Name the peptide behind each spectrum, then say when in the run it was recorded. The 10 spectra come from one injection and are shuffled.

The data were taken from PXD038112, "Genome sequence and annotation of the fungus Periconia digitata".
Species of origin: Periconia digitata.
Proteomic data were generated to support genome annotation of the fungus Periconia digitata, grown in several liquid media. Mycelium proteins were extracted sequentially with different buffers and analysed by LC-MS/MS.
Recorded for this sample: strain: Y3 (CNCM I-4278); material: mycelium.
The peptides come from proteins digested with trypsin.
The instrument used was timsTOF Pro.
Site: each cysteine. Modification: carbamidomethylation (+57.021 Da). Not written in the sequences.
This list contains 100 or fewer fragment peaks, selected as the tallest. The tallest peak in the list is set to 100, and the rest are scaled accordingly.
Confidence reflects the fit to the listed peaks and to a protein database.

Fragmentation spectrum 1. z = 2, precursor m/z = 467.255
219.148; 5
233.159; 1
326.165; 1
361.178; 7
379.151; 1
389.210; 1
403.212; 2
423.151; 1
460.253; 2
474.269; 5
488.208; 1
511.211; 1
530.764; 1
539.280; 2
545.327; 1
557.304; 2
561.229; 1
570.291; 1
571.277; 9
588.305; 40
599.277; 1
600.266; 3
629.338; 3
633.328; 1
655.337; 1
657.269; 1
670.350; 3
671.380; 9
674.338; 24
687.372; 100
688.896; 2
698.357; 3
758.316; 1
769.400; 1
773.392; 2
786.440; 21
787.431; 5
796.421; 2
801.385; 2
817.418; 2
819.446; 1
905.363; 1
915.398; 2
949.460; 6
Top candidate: FVVNLGER (0.99)
What each peak is: 219.148 [a2] | 361.178 [y3] | 460.253 [b4] | 474.269 [y4] | 570.291 [y5-18] | 571.277 [y5-17] | 588.305 [y5] | 670.350 [y6-17] | 687.372 [y6] | 786.440 [y7]
Elution time: 24.9 minutes

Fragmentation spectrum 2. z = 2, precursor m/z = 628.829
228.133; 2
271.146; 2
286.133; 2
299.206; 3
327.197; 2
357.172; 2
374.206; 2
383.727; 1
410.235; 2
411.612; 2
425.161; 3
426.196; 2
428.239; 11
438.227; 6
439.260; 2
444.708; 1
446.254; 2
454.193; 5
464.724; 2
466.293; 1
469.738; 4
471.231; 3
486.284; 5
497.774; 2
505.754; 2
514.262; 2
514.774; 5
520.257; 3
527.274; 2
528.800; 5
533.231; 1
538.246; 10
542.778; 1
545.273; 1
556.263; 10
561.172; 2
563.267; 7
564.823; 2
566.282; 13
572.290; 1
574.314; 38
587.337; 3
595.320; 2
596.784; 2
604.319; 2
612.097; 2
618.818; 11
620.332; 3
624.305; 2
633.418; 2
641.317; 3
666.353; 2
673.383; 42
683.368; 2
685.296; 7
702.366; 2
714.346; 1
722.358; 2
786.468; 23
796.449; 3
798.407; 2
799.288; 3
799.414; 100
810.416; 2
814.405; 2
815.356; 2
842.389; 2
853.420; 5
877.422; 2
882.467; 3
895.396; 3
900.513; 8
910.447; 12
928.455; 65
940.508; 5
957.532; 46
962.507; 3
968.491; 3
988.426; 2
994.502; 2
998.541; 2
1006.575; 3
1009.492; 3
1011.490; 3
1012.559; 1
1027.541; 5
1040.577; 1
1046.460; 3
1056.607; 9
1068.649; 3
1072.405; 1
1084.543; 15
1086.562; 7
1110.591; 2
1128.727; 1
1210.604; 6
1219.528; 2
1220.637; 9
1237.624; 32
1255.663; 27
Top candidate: EAVGNLVGAEGLK (0.90)
What each peak is: 299.206 [y3-18] | 357.172 [b4] | 446.254 [y4] | 454.193 [b5-17] | 528.800 [y11(2+)] | 566.282 [b6-18] | 574.314 [y6] | 620.332 [parent-17(2+)] | 666.353 [b7-17] | 673.383 [y7] | 683.368 [b7] | 786.468 [y8] | 900.513 [y9] | 940.508 [y10-17] | 957.532 [y10] | 1056.607 [y11] | 1110.591 [b12]
Looks chimeric with: GLGVEPDTLEPK, charge 2, m/z 627.83; its peaks: 228.133 [b3] | 587.337 [y5] | 702.366 [y6] | 799.414 [y7] | 928.455 [y8] | 1011.490 [b10] | 1084.543 [y10]
Elution time: 25.7 minutes

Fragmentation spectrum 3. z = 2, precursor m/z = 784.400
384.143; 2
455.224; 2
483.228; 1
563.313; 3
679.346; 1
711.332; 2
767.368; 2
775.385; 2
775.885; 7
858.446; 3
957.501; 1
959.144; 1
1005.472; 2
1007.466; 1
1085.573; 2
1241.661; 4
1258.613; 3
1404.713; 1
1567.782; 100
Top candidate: YYGVQVGHTPGVYK (0.99)
What each peak is: 455.224 [a4] | 483.228 [b4] | 563.313 [y5] | 711.332 [b13(2+)] | 767.368 [b7] | 775.385 [parent-18(2+)] | 775.885 [parent-17(2+)] | 858.446 [y8] | 957.501 [y9] | 1005.472 [b9] | 1085.573 [y10] | 1241.661 [y12] | 1258.613 [b12] | 1404.713 [y13] | 1567.782 [parent]
Elution time: 18.8 minutes

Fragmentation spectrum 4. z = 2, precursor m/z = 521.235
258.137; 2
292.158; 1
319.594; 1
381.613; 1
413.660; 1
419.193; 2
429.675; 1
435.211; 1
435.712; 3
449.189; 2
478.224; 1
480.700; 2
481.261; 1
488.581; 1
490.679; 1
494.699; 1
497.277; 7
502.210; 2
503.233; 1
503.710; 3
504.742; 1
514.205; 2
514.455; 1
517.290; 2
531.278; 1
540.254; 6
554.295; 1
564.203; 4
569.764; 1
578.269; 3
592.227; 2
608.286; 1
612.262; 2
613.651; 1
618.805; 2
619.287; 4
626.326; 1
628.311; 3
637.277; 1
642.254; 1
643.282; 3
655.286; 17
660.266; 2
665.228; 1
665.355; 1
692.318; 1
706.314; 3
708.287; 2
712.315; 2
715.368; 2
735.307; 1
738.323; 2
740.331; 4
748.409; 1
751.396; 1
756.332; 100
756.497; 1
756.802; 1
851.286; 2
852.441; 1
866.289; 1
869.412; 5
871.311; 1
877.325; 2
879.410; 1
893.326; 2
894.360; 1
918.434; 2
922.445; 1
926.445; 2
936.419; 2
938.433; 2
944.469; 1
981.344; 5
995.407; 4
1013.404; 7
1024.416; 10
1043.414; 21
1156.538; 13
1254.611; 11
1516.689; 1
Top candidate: DGITDETYK (0.99)
What each peak is: 435.211 [y7(2+)] | 502.210 [b5] | 540.254 [y4] | 637.277 [y5-18] | 655.286 [y5] | 738.323 [y6-18] | 756.332 [y6] | 869.412 [y7] | 926.445 [y8]
Elution time: 14.5 minutes

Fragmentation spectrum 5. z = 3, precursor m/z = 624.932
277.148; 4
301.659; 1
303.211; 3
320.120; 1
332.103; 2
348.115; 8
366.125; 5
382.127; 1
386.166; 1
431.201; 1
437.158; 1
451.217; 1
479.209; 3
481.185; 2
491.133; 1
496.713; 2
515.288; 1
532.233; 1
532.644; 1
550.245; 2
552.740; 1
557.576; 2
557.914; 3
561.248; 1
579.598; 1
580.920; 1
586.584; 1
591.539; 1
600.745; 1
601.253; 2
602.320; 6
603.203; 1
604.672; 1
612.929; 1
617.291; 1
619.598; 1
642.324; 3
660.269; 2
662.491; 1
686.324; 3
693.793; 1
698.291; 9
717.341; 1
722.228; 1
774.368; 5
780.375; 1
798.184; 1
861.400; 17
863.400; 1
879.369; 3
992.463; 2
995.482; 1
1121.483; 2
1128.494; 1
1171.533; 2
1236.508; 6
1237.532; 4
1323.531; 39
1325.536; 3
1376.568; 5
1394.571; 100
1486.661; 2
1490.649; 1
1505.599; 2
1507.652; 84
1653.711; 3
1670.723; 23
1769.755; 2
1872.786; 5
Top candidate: DSYLASDEMSGDSPDKR (0.99)
What each peak is: 301.659 [y5(2+)] | 303.211 [y2] | 332.103 [int. SDE] | 348.115 [b3-18] | 366.125 [b3] | 431.201 [y8(2+)] | 451.217 [a4] | 479.209 [b4] | 496.713 [y9(2+)] | 515.288 [y4] | 532.233 [b5-18] | 550.245 [b5] | 552.740 [y10-17(2+)] | 557.576 [y15(3+)] | 557.914 [y15(3+) 13C] | 561.248 [y10(2+)] | 586.584 [y16(3+)] | 602.320 [y5] | 717.341 [y6] | 774.368 [y7] | 861.400 [y8] | 879.369 [y16(2+)] | 1121.483 [y10] | 1236.508 [y11] | 1323.531 [y12] | 1376.568 [y13-18] | 1394.571 [y13] | 1490.649 [y14-17] | 1507.652 [y14] | 1653.711 [y15-17] | 1670.723 [y15]
Elution time: 17.6 minutes

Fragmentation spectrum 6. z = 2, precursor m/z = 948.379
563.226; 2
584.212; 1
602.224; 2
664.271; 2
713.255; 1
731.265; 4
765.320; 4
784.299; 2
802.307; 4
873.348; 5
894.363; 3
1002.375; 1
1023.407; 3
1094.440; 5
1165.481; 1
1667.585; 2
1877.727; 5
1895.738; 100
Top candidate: EVEDEEAAEETTEGDDK (0.99)
What each peak is: 563.226 [y5] | 584.212 [b5-18] | 602.224 [b5] | 664.271 [y6] | 713.255 [b6-18] | 731.265 [b6] | 765.320 [y7] | 784.299 [b7-18] | 802.307 [b7] | 873.348 [b8] | 894.363 [y8] | 1002.375 [b9] | 1023.407 [y9] | 1094.440 [y10] | 1165.481 [y11] | 1895.738 [parent]
Elution time: 13.6 minutes

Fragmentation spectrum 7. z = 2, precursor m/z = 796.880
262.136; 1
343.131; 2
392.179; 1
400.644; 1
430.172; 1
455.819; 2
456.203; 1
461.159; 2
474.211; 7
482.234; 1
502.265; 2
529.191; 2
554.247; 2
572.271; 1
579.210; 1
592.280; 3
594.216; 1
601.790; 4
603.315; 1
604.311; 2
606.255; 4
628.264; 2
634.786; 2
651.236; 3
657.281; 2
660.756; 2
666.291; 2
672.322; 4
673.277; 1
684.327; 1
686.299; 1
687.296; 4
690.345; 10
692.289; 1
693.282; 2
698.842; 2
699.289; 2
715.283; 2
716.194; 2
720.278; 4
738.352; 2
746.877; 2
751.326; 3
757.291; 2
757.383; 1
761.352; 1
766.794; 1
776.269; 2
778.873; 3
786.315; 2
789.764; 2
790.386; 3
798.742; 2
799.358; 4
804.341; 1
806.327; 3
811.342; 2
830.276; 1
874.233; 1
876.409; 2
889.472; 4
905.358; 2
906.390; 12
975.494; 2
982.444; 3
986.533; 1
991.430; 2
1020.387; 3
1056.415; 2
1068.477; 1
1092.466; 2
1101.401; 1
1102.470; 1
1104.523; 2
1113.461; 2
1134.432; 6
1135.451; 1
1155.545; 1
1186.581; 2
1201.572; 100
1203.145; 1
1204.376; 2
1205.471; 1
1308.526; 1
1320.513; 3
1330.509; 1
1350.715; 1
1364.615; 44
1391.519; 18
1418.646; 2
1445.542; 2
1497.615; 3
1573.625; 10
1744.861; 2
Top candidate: DIYPEDAVSTQAQR (0.99)
What each peak is: 392.179 [b3] | 502.265 [y4] | 592.280 [y11-18(2+)] | 603.315 [y5] | 690.345 [y6] | 715.283 [b6-18] | 786.315 [b7-18] | 804.341 [b7] | 975.494 [y9] | 1104.523 [y10] | 1201.572 [y11] | 1364.615 [y12] | 1418.646 [b13]
Looks chimeric with: SIAWNDGQDMPDDK, charge 2, m/z 796.33; its peaks: 262.136 [y2] | 720.278 [y6] | 905.358 [y8] | 1020.387 [y9] | 1134.432 [y10] | 1320.513 [y11]
Elution time: 23.4 minutes

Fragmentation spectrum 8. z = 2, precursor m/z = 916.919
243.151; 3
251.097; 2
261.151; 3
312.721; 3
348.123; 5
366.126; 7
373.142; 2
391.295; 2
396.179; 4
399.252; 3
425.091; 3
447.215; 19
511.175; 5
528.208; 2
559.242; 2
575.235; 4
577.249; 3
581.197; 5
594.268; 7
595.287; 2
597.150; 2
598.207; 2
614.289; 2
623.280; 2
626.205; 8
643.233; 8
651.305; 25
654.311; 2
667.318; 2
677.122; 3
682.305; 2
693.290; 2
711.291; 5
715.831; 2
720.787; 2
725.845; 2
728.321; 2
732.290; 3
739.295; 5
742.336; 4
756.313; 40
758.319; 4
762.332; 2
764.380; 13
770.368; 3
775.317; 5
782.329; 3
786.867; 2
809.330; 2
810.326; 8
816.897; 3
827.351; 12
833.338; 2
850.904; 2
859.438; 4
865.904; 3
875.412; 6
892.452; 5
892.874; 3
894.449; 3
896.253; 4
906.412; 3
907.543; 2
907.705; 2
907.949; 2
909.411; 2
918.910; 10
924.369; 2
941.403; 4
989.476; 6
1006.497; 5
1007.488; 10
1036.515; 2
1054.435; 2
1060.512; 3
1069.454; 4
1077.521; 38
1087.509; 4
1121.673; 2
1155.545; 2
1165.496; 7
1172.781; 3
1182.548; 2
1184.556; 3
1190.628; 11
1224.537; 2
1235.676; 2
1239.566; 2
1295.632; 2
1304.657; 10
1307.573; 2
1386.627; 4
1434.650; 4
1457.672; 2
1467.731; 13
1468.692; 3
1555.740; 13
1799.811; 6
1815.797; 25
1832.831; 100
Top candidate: DYSYNLANQLGFADNK (0.99)
What each peak is: 261.151 [y2] | 348.123 [b3-18] | 366.126 [b3] | 447.215 [y4] | 511.175 [b4-18] | 528.208 [int. YSYN] | 626.205 [b5-17] | 643.233 [b5] | 651.305 [y6] | 725.845 [y13-17(2+)] | 728.321 [a6] | 739.295 [b6-17] | 756.313 [b6] | 764.380 [y7] | 810.326 [b7-17] | 827.351 [b7] | 850.904 [y15-17(2+)] | 875.412 [y8-17] | 892.452 [y8] | 924.369 [b8-17] | 941.403 [b8] | 989.476 [y9-17] | 1006.497 [y9] | 1060.512 [y10-17] | 1069.454 [b9] | 1077.521 [y10] | 1165.496 [b10-17] | 1182.548 [b10] | 1190.628 [y11] | 1239.566 [b11] | 1304.657 [y12] | 1386.627 [b12] | 1457.672 [b13] | 1467.731 [y13] | 1832.831 [parent]
Elution time: 34.8 minutes

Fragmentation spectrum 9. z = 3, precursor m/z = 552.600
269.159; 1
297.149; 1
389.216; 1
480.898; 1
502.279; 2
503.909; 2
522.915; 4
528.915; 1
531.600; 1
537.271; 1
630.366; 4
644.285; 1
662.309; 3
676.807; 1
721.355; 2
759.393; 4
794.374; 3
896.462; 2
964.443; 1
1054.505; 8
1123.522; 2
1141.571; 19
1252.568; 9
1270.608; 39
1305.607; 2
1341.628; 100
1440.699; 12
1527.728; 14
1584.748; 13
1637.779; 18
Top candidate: AGSVAESGTHEQLVDR (0.99)
What each peak is: 389.216 [y3] | 630.366 [y5] | 662.309 [y12-18(2+)] | 759.393 [y6] | 896.462 [y7] | 1141.571 [y10] | 1252.568 [y11-18] | 1270.608 [y11] | 1341.628 [y12] | 1440.699 [y13] | 1527.728 [y14] | 1584.748 [y15]
Elution time: 11.2 minutes

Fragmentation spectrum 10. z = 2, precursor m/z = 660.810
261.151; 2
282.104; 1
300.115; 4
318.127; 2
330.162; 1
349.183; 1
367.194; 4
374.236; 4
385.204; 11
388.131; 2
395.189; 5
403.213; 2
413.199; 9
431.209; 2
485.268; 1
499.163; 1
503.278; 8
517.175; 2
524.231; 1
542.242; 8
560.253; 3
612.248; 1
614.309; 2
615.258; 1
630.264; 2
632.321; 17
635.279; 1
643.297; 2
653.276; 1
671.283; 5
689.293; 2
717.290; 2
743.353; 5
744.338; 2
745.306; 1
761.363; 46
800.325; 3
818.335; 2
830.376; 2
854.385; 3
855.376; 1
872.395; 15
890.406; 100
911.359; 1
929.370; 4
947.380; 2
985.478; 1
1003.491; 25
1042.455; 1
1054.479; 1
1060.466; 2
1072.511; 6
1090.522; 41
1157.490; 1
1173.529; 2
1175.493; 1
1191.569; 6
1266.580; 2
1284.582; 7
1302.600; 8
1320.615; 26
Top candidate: ETSIEEEELNK (0.99)
What each peak is: 261.151 [y2] | 300.115 [b3-18] | 318.127 [b3] | 330.162 [int. SIE] | 374.236 [y3] | 388.131 [int. EEE] | 403.213 [a4] | 413.199 [b4-18] | 431.209 [b4] | 485.268 [y4-18] | 503.278 [y4] | 517.175 [int. EEEE] | 542.242 [b5-18] | 560.253 [b5] | 614.309 [y5-18] | 632.321 [y5] | 671.283 [b6-18] | 689.293 [b6] | 743.353 [y6-18] | 744.338 [y6-17] | 761.363 [y6] | 800.325 [b7-18] | 818.335 [b7] | 872.395 [y7-18] | 890.406 [y7] | 929.370 [b8-18] | 947.380 [b8] | 985.478 [y8-18] | 1003.491 [y8] | 1042.455 [b9-18] | 1060.466 [b9] | 1072.511 [y9-18] | 1090.522 [y9] | 1157.490 [b10-17] | 1191.569 [y10] | 1320.615 [parent]
Elution time: 15.4 minutes